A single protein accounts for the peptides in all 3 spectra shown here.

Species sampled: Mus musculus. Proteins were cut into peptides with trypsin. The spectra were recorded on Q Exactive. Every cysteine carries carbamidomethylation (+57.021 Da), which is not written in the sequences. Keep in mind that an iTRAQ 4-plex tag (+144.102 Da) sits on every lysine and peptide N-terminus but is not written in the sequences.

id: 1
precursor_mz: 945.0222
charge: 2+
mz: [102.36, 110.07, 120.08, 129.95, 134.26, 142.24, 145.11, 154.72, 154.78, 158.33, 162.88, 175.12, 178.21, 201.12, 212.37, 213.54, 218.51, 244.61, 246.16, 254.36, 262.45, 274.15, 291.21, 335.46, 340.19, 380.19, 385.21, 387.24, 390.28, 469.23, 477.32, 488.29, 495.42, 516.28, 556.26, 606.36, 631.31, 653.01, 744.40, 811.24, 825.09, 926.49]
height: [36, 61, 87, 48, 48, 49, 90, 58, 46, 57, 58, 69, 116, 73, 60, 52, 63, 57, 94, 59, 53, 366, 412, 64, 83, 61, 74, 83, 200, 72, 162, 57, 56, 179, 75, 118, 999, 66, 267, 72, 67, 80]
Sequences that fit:
- ELEDLLSPLEESVK	99%
Explained peaks: [(291.21, "y1"), (390.28, "y2"), (477.32, "y3"), (606.36, "y4"), (274.15, "b1"), (387.24, "b2"), (516.28, "b3"), (631.31, "b4"), (744.40, "b5"), (926.49, "b7-H2O"), (246.16, "a1"), (488.29, "a3"), (201.12, "int(LS)"), (340.19, "int(PLE)"), (469.23, "int(PLEE)"), (556.26, "int(PLEES)"), (145.11, "whole tag")]

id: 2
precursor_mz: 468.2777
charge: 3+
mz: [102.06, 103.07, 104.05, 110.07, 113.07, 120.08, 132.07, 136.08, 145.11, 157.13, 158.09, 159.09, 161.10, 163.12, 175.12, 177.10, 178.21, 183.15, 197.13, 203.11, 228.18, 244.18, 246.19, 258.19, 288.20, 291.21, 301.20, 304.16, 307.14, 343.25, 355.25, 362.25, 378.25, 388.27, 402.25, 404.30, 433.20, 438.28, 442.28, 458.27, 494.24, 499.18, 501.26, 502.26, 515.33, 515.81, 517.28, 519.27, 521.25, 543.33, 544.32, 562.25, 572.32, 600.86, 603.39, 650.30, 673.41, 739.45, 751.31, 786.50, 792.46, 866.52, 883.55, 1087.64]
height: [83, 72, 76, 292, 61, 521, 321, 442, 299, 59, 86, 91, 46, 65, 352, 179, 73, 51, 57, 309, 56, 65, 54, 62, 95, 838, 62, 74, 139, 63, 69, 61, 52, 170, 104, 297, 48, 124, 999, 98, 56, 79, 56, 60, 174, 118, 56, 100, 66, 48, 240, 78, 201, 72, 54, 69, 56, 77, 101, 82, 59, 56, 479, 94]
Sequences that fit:
- LAENIDAQLK	99%
Explained peaks: [(291.21, "y1"), (404.30, "y2"), (603.39, "y4"), (258.19, "b1"), (458.27, "b3"), (572.32, "b4"), (515.33, "y3-NH3"), (544.32, "a4"), (102.06, "immonium E"), (145.11, "whole tag")]

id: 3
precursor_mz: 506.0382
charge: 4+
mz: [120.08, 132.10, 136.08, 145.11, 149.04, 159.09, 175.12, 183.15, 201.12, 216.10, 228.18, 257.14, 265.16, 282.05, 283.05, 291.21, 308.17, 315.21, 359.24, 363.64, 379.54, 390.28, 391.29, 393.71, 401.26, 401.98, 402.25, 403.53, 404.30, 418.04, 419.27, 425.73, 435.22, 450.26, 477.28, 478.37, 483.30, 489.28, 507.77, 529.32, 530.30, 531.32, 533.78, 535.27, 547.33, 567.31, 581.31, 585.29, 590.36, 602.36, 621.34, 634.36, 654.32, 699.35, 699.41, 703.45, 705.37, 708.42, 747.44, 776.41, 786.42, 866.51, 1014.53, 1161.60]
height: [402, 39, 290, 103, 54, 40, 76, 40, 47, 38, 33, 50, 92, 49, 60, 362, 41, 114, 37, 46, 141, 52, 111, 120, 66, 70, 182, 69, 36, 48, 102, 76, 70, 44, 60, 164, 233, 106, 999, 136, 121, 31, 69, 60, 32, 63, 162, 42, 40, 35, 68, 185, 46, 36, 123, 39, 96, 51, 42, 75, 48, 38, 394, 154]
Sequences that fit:
- RLDQELDFILSQQK	99%
Explained peaks: [(291.21, "y1"), (419.27, "y2"), (547.33, "y3"), (634.36, "y4"), (747.44, "y5"), (529.32, "b3"), (265.16, "b3++"), (786.42, "b5"), (393.71, "b5++"), (450.26, "b6++"), (1014.53, "b7"), (507.77, "b7++"), (1161.60, "b8"), (581.31, "b8++"), (401.26, "y2-H2O"), (402.25, "y2-NH3"), (530.30, "y3-NH3"), (201.12, "int(LS)"), (216.10, "int(SQ)"), (120.08, "immonium F"), (145.11, "whole tag")]

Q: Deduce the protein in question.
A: Nuclear pore glycoprotein p62 (Nup62, Q63850).

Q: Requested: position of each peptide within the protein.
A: RLDQELDFILSQQK (392-405), ELEDLLSPLEESVK (406-419), LAENIDAQLK (440-449).

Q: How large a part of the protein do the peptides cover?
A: The covered part amounts to 38 of 526 residues (7%).